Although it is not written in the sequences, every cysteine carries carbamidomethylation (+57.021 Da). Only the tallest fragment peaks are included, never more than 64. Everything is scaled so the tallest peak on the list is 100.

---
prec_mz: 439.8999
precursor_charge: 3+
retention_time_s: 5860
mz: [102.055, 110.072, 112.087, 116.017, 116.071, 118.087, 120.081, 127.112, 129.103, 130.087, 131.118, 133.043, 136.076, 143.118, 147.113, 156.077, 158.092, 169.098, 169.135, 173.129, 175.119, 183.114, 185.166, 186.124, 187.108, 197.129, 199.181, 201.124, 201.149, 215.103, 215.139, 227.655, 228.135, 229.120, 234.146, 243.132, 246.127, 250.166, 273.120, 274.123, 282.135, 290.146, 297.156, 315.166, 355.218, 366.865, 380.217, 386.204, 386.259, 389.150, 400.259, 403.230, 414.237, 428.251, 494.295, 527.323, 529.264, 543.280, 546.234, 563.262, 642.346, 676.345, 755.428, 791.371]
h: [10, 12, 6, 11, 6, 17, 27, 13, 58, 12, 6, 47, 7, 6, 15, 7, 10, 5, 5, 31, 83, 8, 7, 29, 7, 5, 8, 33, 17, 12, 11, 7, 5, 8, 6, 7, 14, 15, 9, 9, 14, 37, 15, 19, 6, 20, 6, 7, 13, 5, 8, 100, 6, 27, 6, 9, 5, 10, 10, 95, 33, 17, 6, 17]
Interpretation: GKEIVDLCLDR
Assignment confidence: confident
Modified residues: only the fixed ones | Calculated mass: 1316.6758 Da | Cleavages seen: 9 of 10 | Precursor neutral mass: 1316.678 Da | Peptide ends: one end was not made by the enzyme
Matched peaks: 403.230 [y3]; 563.262 [y4]; 175.119 [y1]; 133.043 [C(cam) immonium]; 290.146 [y2]; 201.124 [int(DL-CO)]; 642.346 [b6]; 186.124 [b2]; 428.251 [b4]; 315.166 [b3]; 791.371 [y6]; 676.345 [y5]; 297.156 [b3-H2O]; 246.127 [int(LC-CO)]; 282.135 [y4++]; 215.103 [int(VD)]; 215.139 [int(EI-CO)]; 546.234 [y4-NH3]; 102.055 [E immonium]; 158.092 [y1-NH3]; 274.123 [int(LC)]; 527.323 [b5]; 273.120 [y2-NH3]; 400.259 [a4]; 229.120 [int(DL)]; 386.204 [y3-NH3]; 243.132 [int(EI)]; 187.108 [int(VD-CO)]; 755.428 [b7]; 112.087 [R-NH3 immonium]; 169.098 [b2-NH3]; 389.150 [int(DLC)]

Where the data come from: The sample originates from Marchantia polymorpha. Proteins were proteolysed with trypsin. Fragmentation by HCD; spectra measured on Q Exactive.